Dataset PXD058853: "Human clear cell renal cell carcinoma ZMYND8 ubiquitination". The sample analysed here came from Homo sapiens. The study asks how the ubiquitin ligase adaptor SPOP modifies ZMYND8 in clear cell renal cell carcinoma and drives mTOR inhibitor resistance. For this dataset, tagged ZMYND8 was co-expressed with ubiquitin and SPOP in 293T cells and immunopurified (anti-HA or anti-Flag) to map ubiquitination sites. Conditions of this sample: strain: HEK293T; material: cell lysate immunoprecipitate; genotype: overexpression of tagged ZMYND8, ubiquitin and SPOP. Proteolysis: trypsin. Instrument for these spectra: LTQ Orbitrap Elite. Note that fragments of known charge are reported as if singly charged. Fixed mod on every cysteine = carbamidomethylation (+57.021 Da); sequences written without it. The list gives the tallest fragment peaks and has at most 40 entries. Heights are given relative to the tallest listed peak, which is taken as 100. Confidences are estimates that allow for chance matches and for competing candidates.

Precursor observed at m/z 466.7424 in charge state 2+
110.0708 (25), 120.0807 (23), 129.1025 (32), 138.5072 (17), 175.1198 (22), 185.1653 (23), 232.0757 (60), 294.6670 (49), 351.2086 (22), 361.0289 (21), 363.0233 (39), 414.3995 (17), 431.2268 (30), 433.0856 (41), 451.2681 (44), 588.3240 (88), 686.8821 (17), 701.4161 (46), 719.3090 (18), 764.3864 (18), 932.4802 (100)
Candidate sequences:
1) ACIHYLR, probability 99%
Modifications: only the fixed ones; Molecular formula: C41H65N13O10S; Explained intensity: 65%; Taxon: Homo sapiens; Measured neutral mass: 931.470 Da; Residues the ladder does not order: Y5-L6
Peak labels:
mz,ion
110.0708,imm H
175.1198,y1
232.0757,b2
294.6670,y4²⁺
351.2086,y5²⁺
431.2268,y6²⁺
451.2681,y3
588.3240,y4
701.4161,y5
932.4802,precursor